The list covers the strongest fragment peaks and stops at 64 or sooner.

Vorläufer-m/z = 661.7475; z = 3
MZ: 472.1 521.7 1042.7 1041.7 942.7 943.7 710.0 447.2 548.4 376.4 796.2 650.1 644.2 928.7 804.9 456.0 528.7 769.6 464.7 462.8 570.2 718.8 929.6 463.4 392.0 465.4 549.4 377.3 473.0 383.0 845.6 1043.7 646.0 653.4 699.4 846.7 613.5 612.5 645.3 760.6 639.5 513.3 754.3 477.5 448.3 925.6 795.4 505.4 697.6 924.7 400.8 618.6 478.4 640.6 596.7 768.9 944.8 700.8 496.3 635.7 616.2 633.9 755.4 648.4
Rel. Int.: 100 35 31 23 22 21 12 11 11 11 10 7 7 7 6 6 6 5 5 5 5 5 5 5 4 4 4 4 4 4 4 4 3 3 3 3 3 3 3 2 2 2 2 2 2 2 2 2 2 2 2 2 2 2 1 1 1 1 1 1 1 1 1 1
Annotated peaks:
y1 +K[+229.1629] 376.4
y2 +A 447.2
y3 +T 548.4
y6 +PSL 845.6
y7 +P 942.7
y7^2 472.1
b3 +[+229.1629]-GLI 513.3
b4 +V 612.5
b7 +STQ 928.7
b8 +L 1041.7
b8^2 521.7
y2+i 448.3
y3+i 549.4
y6+i 846.7
b7+i 929.6
Peptide matches:
- [+229.1629]-GLIVSTQLPPSLTAK[+229.1629], 99%
Modified residues: a TMT 6/10/11-plex tag on the N-terminus and a TMT 6/10/11-plex tag on K15; Chemical formula: C85[13C]8H161N19[15N]2O25; Calculated mass: 1982.2182 Da; Error: +1.3 ppm; Matched intensity: 53%; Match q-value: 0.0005; Protein: BLOC-3 complex member HPS4 (HPS4, Q9NQG7); Position in protein: 198-212; Organism: Homo sapiens; Observed mass: 1982.221 Da; Residues whose order the peaks leave open: G1-I3, S5-Q7, P10-L12

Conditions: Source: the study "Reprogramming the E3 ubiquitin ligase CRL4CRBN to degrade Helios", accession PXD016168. Sampled organism(s): Homo sapiens. Recorded for this sample: run type: fraction series; strain: Jurkat; material: cells; health: T-cell acute lymphoblastic leukemia cell line; time: 4 hours; tmt channels: vehicle (DMSO) x3, ALV1 1 µM, ALV2 1 µM; fraction: 14. Protease used: trypsin. The mass spectrometer used was Orbitrap Fusion Lumos, with CID as the fragmentation method. Fragment masses are of low resolution, good to about 0.5 m/z.